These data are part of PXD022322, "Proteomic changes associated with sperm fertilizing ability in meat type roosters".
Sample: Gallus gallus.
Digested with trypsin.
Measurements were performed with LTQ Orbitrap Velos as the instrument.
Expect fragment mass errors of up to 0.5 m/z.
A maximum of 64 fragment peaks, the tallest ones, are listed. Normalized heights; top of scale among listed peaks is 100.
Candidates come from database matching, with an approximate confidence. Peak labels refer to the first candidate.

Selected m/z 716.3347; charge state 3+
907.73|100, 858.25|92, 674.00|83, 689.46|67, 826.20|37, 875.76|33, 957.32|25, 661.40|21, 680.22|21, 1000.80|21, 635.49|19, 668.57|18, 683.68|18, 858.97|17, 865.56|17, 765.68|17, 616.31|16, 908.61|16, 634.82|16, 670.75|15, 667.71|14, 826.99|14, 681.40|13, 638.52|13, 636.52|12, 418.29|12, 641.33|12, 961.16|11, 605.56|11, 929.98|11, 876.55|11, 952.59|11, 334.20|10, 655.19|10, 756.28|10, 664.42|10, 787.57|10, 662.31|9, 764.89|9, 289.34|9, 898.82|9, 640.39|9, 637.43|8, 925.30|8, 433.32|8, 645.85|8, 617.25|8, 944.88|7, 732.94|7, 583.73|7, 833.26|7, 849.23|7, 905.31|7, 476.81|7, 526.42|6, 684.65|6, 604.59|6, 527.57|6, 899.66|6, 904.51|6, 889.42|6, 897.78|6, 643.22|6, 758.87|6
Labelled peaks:
m/z 907.73: y15++
m/z 858.25: y14++
m/z 957.32: y16++
m/z 680.22: y5
m/z 1000.80: y17++
m/z 865.56: b15++ or y7
m/z 670.75: b12++
m/z 638.52: y16+++
m/z 418.29: y3
m/z 605.56: y15+++
m/z 929.98: b16++
m/z 952.59: y8
m/z 334.20: b3
m/z 764.89: y13++
m/z 289.34: y2
m/z 476.81: y8++
Best hit: M[Oxidation]SVVWEKGVYSGKM[Oxidation]DENR (99%)
Mods: oxidation on M1 and oxidation on M14
Elemental formula: C91H143N25O31S2
Monoisotopic mass: 2145.9823 Da
Error: -0.0 ppm
Cleavages seen: 10 of 17
Source protein: Dihydropyrimidinase (DPYS, A0A8V0YK52)
Protein positions: 401-418
Order not shown by the fragments: E6-Y10, S11-G12, M14-D15, N17-R18